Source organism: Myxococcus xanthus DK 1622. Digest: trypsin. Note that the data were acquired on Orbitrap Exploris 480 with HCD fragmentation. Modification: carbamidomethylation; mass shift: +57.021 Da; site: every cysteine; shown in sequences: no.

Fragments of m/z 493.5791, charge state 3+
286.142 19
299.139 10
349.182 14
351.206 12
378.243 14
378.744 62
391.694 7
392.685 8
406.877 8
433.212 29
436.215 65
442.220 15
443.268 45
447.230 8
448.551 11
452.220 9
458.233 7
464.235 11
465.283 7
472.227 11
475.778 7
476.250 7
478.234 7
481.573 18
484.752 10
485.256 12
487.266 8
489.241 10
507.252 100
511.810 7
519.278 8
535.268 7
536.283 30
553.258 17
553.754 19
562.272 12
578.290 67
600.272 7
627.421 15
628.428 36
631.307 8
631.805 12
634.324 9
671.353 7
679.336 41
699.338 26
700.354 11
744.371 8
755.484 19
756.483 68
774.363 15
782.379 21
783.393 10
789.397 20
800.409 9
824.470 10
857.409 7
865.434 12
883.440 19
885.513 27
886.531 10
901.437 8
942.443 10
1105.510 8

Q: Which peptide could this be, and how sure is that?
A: VHGLEYTTAASSSR (99%)

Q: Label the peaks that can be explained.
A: 349.182 is y3, 436.215 is y4, 507.252 is y5, 578.290 is y6, 679.336 is y7, 472.227 is y9²⁺, 536.283 is b5, 699.338 is b6, 901.437 is b8, 489.241 is y5-H2O, 782.379 is b7-H2O, 391.694 is b7-H2O²⁺, 442.220 is b8-H2O²⁺, 671.353 is a6